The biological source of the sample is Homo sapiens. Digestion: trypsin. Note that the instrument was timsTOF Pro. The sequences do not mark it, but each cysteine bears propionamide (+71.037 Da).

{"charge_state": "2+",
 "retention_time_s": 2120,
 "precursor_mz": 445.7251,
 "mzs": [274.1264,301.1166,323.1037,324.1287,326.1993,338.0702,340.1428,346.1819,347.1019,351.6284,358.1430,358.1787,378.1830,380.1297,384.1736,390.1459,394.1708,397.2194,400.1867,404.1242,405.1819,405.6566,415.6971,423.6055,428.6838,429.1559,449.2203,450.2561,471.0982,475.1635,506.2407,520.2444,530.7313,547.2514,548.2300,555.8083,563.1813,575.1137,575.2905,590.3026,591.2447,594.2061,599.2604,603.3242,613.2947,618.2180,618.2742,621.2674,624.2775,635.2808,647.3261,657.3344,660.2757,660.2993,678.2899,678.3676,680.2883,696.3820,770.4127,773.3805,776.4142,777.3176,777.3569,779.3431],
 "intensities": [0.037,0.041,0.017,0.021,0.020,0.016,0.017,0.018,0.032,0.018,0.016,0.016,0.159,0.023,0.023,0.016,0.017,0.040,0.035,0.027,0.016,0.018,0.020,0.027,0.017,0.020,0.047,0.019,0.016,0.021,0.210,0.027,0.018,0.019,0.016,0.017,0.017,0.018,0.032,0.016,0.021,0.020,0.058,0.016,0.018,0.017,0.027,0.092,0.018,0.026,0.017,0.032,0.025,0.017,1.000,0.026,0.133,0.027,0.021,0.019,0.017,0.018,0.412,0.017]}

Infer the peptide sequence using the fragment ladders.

Precursor m/z 445.7251, charge 2+, neutral mass 889.436 Da.

The y ions, taken from the C-terminus, build up from water plus a proton (19.018):
y? 378.1830: +359.1652 = an open gap
y? 449.2203: +71.0373 = A
y? 506.2407: +57.0204 = G
y? 621.2674: +115.0267 = D
y? 678.2899: +57.0225 = G
y? 777.3569: +99.0670 = V
The whole peptide (MH+) lies 113.09 above the last y ion, matching L/I

Partial sequence: LVGDGA<359.1652>. I and L are not distinguished.

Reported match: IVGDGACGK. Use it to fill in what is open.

Gap 359.1652 -> C[Propionamide]GK (359.163)
Whole peptide: calculated 889.433 Da, measured 889.436.

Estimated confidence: almost certain
Identified fragments:
301.1166  internal GDGA
378.1830  y3+
449.2203  y4+
506.2407  y5+
621.2674  y6+
660.2757  y7-H2O+
678.2899  y7+
777.3569  y8+